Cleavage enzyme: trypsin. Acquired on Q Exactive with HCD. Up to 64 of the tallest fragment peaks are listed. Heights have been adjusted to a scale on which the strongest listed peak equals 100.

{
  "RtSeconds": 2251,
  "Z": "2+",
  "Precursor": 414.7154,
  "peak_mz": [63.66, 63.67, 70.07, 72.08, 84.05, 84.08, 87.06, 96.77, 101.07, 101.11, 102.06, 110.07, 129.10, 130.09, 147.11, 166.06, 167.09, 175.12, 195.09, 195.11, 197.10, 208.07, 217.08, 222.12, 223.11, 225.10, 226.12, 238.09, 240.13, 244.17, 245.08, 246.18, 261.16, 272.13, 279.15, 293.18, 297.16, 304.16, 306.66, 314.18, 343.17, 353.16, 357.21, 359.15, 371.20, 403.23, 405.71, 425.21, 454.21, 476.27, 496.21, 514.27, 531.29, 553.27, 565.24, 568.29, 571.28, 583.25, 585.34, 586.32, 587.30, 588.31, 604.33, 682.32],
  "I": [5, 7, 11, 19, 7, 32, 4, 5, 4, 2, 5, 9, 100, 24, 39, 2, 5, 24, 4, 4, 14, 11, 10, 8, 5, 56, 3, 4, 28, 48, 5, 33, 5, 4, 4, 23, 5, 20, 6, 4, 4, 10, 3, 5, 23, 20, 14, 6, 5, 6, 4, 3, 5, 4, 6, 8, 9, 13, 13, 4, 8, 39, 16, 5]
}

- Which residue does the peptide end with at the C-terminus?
  Lysine, symbol K.

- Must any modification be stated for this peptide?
  None.

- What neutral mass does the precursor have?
  The value is 827.416 Da, the product of (m/z − 1.00728) and 2.

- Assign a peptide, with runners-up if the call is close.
  SHQTEVK, very high, 99%

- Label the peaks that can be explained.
  147.11  y1
246.18  y2
476.27  y4
604.33  y5
371.20  y6²⁺
225.10  b2
353.16  b3
454.21  b4
583.25  b5
129.10  y1-H2O
130.09  y1-NH3
357.21  y3-H2O
586.32  y5-H2O
587.30  y5-NH3
565.24  b5-H2O
197.10  a2
405.71  precursor-H2O²⁺
359.15  internal QTE
496.21  internal HQTE
72.08  immonium V
84.05  immonium E-H2O
84.08  immonium K-NH3
101.07  immonium Q
101.11  immonium K
102.06  immonium E
110.07  immonium H

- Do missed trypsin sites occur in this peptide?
  None.